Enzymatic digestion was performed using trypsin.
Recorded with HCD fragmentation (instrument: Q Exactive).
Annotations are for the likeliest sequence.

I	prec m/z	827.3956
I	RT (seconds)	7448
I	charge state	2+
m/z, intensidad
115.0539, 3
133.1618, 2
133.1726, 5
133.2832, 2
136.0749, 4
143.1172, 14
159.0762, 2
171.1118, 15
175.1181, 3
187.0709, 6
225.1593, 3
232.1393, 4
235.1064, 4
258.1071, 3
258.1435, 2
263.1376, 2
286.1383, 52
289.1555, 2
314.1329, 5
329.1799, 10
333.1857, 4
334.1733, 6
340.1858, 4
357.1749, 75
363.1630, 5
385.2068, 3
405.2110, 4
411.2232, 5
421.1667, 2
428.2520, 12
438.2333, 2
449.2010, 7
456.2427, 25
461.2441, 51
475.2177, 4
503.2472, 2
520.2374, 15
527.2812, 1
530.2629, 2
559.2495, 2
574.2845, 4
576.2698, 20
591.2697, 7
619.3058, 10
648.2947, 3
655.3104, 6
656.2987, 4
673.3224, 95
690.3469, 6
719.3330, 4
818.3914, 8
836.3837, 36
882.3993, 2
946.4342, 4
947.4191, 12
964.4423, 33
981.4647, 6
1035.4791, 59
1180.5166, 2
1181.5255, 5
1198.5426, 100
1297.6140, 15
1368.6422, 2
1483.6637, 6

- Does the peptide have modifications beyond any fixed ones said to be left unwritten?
  Yes, it bears deamidation on N11.

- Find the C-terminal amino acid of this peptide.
  R, arginine.

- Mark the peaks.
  {"y1": 175.1181, "y2": 232.1393, "y3": 333.1857, "y5": 461.2441, "y6": 576.2698, "y7": 673.3224, "y8": 836.3837, "y9": 964.4423, "y10": 1035.4791, "y11": 1198.5426, "y12": 1297.6140, "y13": 1368.6422, "y14": 1483.6637, "b2": 171.1118, "b3": 286.1383, "b4": 357.1749, "b5": 456.2427, "b6": 619.3058, "b7": 690.3469, "b9": 981.4647, "y6-NH3": 559.2495, "y7-H2O": 655.3104, "y7-NH3": 656.2987, "y9-H2O": 946.4342, "y9-NH3": 947.4191, "y11-NH3": 1181.5255, "b5-H2O": 438.2333, "a2": 143.1172, "a3": 258.1435, "a4": 329.1799, "internal TG": 159.0762, "internal DA": 187.0709, "internal YA": 235.1064, "internal VY": 263.1376, "internal AVY": 334.1733, "internal YAQ": 363.1630, "internal VDAV": 385.2068, "internal AVYA": 405.2110, "internal DAVY": 449.2010, "Imm-Y": 136.0749}

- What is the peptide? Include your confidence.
  AVDAVYAQYPN[+0.9840]GATGR (almost certain, 98%)

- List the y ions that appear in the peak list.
  y1, y2, y3, y5, y6, y7, y8, y9, y10, y11, y12, y13 and y14.

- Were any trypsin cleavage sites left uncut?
  Zero missed sites.

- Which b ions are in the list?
  b2, b3, b4, b5, b6, b7 and b9.